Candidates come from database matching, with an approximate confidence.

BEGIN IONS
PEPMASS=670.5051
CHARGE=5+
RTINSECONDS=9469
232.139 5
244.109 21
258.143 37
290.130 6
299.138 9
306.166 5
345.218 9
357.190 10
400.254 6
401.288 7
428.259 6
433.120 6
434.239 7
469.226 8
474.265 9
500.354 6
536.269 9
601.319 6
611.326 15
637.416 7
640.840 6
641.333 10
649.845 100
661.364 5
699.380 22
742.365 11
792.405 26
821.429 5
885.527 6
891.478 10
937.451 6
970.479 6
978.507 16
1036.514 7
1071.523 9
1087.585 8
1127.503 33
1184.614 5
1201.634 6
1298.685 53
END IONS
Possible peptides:
  WMYYELSHYHYNSFDQLTDIMHEIGR - 90%
Modifications: none | Molecular formula: C153H210N38O44S2 | Share of listed intensity explained: 17% | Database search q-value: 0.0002 | Protein match: Long-chain-fatty-acid--CoA ligase 1 (FAA1, P30624) | Taxon: Saccharomyces cerevisiae | Order taken from the database: W1-Q16, D19-I20, G25-R26
Fragment matches: y2+ = 232.139; a2+ = 290.130; y5++ = 306.166; y3+ = 345.218; y4+ = 474.265; y9++ = 536.269; y5+ = 611.326; y6+ = 742.365; y8+ = 970.479; y9+ = 1071.523; y10+ = 1184.614
Looks chimeric with: SGLLGWVPNSDTFHVLIR [z=3] - b3+ = 258.143; y3+ = 401.288; y4+ = 500.354; y5+ = 637.416; y7+ = 885.527; y9+ = 1087.585; y10+ = 1201.634; y11+ = 1298.685

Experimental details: The origin of the sample is Saccharomyces cerevisiae. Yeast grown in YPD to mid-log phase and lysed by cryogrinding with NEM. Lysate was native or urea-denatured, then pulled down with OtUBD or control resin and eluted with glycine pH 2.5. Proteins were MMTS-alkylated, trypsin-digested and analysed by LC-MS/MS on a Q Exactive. The sample was digested using trypsin. The measurements were made on Q Exactive.